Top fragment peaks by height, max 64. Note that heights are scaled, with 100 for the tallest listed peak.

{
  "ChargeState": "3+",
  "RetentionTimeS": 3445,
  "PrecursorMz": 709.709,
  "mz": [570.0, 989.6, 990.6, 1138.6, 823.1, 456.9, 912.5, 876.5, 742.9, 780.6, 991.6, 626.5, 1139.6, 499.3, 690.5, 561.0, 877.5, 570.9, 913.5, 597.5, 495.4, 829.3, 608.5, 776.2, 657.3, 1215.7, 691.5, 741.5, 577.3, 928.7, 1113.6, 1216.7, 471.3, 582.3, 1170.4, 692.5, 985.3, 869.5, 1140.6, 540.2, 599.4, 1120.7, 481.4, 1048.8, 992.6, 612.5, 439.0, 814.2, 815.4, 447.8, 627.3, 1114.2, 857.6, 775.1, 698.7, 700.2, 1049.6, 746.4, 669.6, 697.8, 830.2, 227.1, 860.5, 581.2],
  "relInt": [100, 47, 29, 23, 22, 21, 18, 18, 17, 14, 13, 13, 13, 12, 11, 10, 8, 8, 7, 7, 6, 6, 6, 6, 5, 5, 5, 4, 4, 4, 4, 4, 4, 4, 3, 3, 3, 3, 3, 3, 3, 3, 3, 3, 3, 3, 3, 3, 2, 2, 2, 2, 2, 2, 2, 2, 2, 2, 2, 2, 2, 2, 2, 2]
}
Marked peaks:
ion	m/z
y4	471.3
y5 +Q	599.4
y8 +PTD	912.5
y8++	456.9
y10 +PE	1138.6
y10++	570.0
y11++ +I	626.5
y13++ +IW	776.2
y14++ +Y	857.6
b5	577.3
b6 +I	690.5
b7 +W	876.5
b7++	439.0
b8 +I	989.6
b8++	495.4
b10 +PE	1215.7
b10++	608.5
y5-NH3	582.3
y10-H2O++	561.0
b6 13C	691.5
y8 13C	913.5
b8 13C	990.6
y10 13C	1139.6
b10 13C	1216.7
Best candidate: DKVAYIWIPEPTDQPVQK
Match confidence: confident, 99%
Modifications: none | Formula: C99H151N23O29 | Theoretical neutral mass: 2126.1048 Da | Backbone bonds with an ion: 8 of 17 | Precursor neutral mass: 2126.105 Da | Order not fixed by the main ion series: D1-A4, P9-E10, P11-D13, P15-K18

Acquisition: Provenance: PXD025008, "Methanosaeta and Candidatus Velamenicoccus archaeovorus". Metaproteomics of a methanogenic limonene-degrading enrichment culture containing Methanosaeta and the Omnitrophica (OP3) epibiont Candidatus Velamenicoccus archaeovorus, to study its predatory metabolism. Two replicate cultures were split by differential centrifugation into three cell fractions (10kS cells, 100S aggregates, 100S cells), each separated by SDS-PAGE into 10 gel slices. Experimental condition: run type: fraction series; organism: Methanosaeta and Candidatus Velamenicoccus archaeovorus (enrichment culture); material: cells; medium: methanogenic medium with limonene as carbon source; fraction: gel slice 10. Digestion protease: trypsin. Run on LTQ Orbitrap Velos, fragmented with CID. Fragment masses are of low resolution, good to about 0.5 m/z.